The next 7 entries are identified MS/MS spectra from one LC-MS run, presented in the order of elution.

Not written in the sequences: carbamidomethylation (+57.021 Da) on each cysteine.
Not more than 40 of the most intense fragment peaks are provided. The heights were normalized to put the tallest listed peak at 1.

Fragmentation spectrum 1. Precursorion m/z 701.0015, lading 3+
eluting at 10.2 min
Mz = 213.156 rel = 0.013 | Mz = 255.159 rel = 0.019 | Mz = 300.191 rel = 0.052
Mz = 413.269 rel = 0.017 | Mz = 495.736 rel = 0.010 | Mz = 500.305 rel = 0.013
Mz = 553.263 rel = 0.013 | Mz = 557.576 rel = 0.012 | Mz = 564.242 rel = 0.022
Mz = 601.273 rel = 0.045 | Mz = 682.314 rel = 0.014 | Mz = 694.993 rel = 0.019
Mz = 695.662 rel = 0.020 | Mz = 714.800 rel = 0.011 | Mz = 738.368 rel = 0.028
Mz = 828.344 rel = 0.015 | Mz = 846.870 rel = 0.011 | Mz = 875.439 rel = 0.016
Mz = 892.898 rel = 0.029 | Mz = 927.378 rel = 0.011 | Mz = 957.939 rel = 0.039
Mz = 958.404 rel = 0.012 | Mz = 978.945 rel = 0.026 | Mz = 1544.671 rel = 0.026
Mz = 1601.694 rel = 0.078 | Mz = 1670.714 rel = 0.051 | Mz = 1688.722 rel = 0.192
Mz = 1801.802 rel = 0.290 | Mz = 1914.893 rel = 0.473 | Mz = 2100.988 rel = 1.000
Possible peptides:
  SVIISGTHSDNDHSYNINK (90%)
Matched peaks:
  300.191 b3
  413.269 b4
  495.736 y8++
  500.305 b5
  601.273 y10-H2O++
  682.314 b13++
  694.993 prec-H2O+++
  738.368 y6
  875.439 y7
  892.898 y16-NH3++
  957.939 y17++
  1544.671 y13
  1601.694 y14
  1670.714 y15-H2O
  1688.722 y15
  1801.802 y16
  1914.893 y17
  2100.988 prec

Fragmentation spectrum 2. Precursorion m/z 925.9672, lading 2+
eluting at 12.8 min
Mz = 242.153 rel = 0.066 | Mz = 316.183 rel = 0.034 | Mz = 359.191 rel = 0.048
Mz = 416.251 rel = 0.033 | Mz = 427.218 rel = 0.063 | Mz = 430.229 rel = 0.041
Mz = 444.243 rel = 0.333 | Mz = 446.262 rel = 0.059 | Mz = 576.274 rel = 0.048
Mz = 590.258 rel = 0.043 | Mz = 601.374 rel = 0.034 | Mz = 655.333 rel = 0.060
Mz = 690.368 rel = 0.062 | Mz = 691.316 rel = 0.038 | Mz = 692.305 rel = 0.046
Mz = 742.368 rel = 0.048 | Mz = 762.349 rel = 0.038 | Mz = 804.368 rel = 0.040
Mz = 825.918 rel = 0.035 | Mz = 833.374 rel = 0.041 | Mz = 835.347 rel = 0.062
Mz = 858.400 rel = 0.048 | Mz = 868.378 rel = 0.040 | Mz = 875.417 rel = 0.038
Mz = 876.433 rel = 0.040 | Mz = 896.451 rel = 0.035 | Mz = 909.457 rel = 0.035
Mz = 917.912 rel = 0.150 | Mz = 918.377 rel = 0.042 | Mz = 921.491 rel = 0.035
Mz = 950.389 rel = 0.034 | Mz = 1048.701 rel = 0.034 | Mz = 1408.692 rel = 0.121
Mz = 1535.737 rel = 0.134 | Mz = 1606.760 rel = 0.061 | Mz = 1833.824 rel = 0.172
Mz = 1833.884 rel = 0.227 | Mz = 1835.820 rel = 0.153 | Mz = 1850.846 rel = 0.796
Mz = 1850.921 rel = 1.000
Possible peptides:
  TTLQPNSTSQSM(ox)IGTLR (90%)
Matched peaks:
  316.183 b3
  427.218 b4-NH3
  444.243 b4
  446.262 y4
  655.333 b6
  742.368 b7
  921.491 y8
  1535.737 y14
  1850.921 prec

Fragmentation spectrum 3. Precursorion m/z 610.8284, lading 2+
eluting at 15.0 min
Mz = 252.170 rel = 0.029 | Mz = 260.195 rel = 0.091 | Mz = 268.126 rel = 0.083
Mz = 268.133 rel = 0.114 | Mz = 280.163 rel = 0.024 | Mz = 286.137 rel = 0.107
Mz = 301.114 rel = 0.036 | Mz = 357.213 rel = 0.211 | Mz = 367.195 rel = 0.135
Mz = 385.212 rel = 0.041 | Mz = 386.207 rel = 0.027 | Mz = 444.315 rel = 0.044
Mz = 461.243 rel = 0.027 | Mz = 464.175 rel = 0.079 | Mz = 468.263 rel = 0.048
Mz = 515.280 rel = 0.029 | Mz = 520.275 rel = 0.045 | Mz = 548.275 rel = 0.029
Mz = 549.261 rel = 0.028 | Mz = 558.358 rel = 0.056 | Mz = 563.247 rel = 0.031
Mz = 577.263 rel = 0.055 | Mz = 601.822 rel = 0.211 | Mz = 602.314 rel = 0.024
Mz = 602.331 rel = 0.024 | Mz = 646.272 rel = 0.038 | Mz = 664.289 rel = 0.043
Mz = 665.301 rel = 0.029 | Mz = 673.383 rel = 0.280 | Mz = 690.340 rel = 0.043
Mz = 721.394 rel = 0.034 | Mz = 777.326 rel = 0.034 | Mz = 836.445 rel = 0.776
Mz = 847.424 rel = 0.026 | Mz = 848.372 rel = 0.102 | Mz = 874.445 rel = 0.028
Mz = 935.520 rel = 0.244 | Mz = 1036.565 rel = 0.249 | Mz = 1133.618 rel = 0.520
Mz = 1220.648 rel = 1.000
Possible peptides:
  SPTVYDNAILK (99%)
Matched peaks:
  260.195 y2
  268.126 b3-H2O
  286.137 b3
  301.114 int(DNA)
  357.213 a4
  367.195 b4-H2O
  385.212 b4
  444.315 y4
  464.175 int(YDNA)
  468.263 y8++
  520.275 a5
  548.275 b5
  558.358 y5
  601.822 prec-H2O++
  602.314 prec-NH3++
  673.383 y6
  777.326 b7
  836.445 y7
  848.372 b8
  935.520 y8
  1036.565 y9
  1133.618 y10
  1220.648 prec

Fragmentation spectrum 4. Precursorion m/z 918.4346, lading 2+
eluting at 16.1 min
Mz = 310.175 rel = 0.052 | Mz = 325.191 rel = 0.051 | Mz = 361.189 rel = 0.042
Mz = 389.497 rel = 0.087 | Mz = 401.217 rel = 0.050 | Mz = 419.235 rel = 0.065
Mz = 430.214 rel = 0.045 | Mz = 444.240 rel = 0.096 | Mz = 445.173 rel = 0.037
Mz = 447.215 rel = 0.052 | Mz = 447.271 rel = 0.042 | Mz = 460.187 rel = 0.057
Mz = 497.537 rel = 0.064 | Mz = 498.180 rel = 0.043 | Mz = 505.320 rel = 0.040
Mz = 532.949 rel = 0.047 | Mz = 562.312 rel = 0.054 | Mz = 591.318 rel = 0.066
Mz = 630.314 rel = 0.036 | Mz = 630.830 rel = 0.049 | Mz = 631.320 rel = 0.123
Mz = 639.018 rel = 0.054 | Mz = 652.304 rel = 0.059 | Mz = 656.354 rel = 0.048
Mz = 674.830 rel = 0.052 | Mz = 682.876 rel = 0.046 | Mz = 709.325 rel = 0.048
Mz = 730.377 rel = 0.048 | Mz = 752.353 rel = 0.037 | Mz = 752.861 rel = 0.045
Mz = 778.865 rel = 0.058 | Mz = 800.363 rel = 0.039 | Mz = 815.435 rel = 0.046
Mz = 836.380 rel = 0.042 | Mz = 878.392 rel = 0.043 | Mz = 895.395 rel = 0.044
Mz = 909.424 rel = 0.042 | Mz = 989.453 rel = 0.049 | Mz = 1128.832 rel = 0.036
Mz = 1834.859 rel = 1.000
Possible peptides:
  LFGTNPIAETEESGNEK (90%)
Matched peaks:
  401.217 b4-H2O
  419.235 b4
  447.215 y4
  630.314 b6
  652.304 y12++
  709.325 y13++
  909.424 prec-H2O++

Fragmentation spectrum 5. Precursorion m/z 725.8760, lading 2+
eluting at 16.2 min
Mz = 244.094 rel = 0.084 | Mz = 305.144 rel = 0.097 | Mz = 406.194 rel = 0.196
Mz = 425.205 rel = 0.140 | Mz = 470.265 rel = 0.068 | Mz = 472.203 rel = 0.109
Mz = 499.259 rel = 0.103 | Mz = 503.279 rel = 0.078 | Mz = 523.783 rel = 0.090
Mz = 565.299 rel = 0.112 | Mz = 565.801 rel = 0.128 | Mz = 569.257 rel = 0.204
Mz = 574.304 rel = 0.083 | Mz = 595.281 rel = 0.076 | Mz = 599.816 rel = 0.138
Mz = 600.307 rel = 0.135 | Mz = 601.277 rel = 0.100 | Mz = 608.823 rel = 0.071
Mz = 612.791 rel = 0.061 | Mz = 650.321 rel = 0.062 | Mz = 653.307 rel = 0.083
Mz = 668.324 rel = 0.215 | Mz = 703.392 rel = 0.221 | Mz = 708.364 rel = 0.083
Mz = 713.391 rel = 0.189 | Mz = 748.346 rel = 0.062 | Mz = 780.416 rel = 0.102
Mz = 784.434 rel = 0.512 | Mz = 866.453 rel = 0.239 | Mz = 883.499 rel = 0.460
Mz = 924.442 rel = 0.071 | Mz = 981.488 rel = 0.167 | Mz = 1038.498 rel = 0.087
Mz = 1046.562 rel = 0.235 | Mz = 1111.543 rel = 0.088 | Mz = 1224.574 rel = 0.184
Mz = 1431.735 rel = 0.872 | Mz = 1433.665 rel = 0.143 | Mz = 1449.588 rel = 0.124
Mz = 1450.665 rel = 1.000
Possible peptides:
  ILNEDYSINLEK (90%)
Matched peaks:
  470.265 b4
  503.279 y4
  612.791 y10++
  703.392 y6
  748.346 b6
  866.453 y7
  981.488 y8
  1224.574 y10
Likely interfering peptide: RNDITLAVYTSAQ (2+, m/z 726.38): y3 305.144, y4 406.194, b4 499.259, y5 569.257, b5 600.307, y6 668.324, b6 713.391, b7 784.434, b8 883.499, b9 1046.562

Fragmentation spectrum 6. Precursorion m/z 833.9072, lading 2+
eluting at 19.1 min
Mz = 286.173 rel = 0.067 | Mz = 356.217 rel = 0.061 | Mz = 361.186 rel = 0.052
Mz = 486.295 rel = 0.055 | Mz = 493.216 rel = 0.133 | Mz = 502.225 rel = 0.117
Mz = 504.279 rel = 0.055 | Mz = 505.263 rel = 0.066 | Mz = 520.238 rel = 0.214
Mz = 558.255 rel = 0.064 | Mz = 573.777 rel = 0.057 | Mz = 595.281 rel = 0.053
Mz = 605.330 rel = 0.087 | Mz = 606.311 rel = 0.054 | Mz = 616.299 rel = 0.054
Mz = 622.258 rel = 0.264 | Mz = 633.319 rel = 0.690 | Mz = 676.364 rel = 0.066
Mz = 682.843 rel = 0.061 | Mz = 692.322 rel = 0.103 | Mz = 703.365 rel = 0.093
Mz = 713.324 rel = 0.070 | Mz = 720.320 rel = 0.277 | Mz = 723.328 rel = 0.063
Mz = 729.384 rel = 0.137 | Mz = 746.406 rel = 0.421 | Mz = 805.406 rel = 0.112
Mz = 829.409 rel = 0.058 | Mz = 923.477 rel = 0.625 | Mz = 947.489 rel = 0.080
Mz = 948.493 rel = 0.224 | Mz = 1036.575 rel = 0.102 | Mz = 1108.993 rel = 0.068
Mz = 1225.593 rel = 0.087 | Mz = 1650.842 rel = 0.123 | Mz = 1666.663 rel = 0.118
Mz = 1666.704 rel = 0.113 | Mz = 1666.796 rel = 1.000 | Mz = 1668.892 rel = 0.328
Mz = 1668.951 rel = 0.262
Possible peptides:
  AQLEDYLLVEGCTR (90%)
Matched peaks:
  493.216 y4
  622.258 y5
  692.322 a6
  720.320 b6
  947.489 y8
  1225.593 y10
  1666.796 prec

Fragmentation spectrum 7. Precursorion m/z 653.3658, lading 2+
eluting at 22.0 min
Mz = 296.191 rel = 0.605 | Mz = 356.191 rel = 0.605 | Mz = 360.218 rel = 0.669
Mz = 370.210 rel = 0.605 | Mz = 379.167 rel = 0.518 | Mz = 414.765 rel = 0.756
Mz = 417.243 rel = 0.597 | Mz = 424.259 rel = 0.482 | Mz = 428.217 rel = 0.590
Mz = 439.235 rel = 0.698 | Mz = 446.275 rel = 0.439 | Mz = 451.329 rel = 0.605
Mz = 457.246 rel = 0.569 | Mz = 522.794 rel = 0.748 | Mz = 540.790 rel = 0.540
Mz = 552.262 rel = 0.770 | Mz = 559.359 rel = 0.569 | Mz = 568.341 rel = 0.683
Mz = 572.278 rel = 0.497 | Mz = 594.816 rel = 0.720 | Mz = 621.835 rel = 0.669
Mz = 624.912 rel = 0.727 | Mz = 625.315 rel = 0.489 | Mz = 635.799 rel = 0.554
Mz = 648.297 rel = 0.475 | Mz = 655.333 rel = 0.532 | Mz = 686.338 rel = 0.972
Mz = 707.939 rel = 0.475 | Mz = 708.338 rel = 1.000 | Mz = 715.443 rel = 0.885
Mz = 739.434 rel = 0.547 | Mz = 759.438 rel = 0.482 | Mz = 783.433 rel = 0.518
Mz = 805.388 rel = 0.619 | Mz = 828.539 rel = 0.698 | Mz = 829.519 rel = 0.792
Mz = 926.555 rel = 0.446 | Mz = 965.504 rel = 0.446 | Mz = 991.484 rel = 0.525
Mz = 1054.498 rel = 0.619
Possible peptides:
  YAQDIGVLLWK (98%)
Matched peaks:
  414.765 y7++
  446.275 y3
  559.359 y4
  648.297 b6
  715.443 y6
  828.539 y7

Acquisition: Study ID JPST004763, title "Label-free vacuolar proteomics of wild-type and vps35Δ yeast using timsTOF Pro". The sample was sourced from Saccharomyces cerevisiae. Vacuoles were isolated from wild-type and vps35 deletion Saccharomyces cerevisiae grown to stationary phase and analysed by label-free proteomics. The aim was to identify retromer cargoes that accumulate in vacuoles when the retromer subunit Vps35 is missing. Sample conditions: strain: BY4741; material: isolated vacuoles; genotype: vps35 deletion; time: stationary phase. Proteolytic enzyme: trypsin. The data come from timsTOF Pro.